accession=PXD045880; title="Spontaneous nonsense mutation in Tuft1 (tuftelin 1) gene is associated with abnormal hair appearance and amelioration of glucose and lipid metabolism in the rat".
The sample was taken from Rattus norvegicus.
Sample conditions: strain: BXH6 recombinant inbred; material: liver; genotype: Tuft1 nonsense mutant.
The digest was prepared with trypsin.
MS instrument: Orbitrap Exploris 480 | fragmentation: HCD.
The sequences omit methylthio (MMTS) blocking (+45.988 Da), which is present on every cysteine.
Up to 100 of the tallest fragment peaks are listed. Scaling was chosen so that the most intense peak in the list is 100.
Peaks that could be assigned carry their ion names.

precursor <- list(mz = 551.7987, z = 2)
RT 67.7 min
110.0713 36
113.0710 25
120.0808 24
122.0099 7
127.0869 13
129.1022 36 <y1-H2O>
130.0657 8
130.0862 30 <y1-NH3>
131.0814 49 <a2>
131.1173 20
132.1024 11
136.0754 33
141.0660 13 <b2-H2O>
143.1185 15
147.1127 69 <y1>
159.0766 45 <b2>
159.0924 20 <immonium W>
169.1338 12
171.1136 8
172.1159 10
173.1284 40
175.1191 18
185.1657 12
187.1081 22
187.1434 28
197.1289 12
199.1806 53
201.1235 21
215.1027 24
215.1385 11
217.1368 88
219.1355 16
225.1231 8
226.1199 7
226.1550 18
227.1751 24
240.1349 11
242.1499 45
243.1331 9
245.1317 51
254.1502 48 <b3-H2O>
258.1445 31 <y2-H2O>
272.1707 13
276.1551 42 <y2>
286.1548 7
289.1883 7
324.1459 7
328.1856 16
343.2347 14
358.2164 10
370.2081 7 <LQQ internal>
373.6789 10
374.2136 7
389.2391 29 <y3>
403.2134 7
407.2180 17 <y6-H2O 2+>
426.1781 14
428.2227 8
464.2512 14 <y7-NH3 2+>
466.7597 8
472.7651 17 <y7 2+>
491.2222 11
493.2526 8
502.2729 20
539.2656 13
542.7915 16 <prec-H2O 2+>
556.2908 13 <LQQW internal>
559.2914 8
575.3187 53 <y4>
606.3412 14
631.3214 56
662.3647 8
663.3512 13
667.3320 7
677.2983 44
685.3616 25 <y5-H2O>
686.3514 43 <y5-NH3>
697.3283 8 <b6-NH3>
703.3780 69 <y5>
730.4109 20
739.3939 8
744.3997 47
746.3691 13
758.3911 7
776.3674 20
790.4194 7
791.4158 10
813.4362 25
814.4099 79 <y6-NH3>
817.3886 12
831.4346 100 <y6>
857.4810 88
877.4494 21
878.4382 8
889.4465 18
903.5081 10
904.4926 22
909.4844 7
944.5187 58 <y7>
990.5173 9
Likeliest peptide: GTLQQWLEK [very high, 99%]
Molecular formula: C50H79N13O15
Monoisotopic mass: 1101.5819 Da
Mass error: +0.9 ppm
Bond coverage: 7 of 8
Measured neutral mass: 1101.583 Da
Probably co-isolated: MILLEVNNR, 2+, precursor 551.31. Ions: y1 175.1191, b2 245.1317, b3 358.2164, y4 502.2729, y6 744.3997, y7 857.4810